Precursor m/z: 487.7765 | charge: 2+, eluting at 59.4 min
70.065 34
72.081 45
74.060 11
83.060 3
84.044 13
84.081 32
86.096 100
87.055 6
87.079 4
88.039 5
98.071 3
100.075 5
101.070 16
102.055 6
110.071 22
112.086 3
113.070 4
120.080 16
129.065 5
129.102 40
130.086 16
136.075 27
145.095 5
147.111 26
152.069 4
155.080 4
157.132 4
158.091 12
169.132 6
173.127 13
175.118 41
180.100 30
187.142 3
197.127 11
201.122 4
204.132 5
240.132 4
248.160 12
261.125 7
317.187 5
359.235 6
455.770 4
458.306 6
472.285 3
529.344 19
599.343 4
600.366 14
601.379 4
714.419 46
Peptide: LM[+15.9949]NAAVALR 0.99
Modifications: oxidation on M2; Molecular formula: C41H75N13O12S; Error: +0.6 ppm; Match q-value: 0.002; Organism: Mus musculus
Peaks accounted for:
70.065 34 unknown
72.081 45 Imm-V
74.060 11 unknown
83.060 3 unknown
84.044 13 unknown
84.081 32 unknown
86.096 100 Imm-L/I
87.055 6 Imm-N
87.079 4 unknown
88.039 5 unknown
98.071 3 unknown
100.075 5 unknown
101.070 16 unknown
102.055 6 unknown
110.071 22 unknown
112.086 3 Imm-R-NH3
113.070 4 unknown
120.080 16 unknown
129.065 5 unknown
129.102 40 unknown
130.086 16 unknown
136.075 27 unknown
145.095 5 unknown
147.111 26 unknown
152.069 4 unknown
155.080 4 unknown
157.132 4 unknown
158.091 12 y1-NH3
169.132 6 unknown
173.127 13 unknown
175.118 41 y1
180.100 30 unknown
187.142 3 unknown
197.127 11 b2-CH4SO
201.122 4 unknown
204.132 5 unknown
240.132 4 unknown
248.160 12 unknown
261.125 7 b2
317.187 5 unknown
359.235 6 y3
455.770 4 prec-CH4SO++
458.306 6 y4
472.285 3 unknown
529.344 19 y5
599.343 4 unknown
600.366 14 unknown
601.379 4 unknown
714.419 46 y7

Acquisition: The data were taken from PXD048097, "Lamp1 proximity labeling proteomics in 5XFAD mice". The sample comes from Mus musculus. Proteolytic enzyme: trypsin. The peptide ions were fragmented by HCD; the mass spectrometer was Q Exactive.